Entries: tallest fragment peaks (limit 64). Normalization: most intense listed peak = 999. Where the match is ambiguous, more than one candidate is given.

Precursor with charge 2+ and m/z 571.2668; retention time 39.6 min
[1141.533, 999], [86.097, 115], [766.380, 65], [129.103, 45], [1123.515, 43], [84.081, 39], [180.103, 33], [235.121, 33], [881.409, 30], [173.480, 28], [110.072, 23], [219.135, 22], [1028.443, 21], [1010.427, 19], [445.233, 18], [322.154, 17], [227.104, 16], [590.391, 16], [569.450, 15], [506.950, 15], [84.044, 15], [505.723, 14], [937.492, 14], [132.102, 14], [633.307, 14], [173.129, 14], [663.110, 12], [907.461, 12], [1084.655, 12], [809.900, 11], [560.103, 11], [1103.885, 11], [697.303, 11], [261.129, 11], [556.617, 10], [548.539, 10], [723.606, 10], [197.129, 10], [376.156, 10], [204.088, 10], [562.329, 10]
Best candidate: IM(+15.99)DPHSPESL
Posterior probability: 99%
PTMs: oxidation on M2 | Mass error: +6.1 ppm | Bond coverage: 6 of 9 | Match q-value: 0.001 | Protein: Epiplakin (EPPK1, P58107)
What each peak is: y_1 +L (132.102), y_2 +S (219.135), y_4 +PE (445.233), y_7 +PHS (766.380), y_8 +D (881.409), y_9 +M(+15.99) (1028.443), b_2 +IM(+15.99) (261.129), b_3 +D (376.156), b_6 +PHS (697.303), b_9 +PES (1010.427), b_9(2+) (505.723), b_2-CH4SO (197.129), b_6-CH4SO (633.307), p (1141.533), internal PHS (322.154), imm(E-H2O) (84.044), imm(L/I) (86.097), imm(H) (110.072)

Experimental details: Organism: Homo sapiens. The sample: run type: fraction series; strain: SK-N-MC expressing HLA-A*02:01; material: cells; health: Ewing sarcoma; treatment: untreated; extract: HLA class I peptides (bb7.2 immunoprecipitation); fraction: 6. A protease was not used on the sample before the peptides were measured. Spectra from Orbitrap Fusion.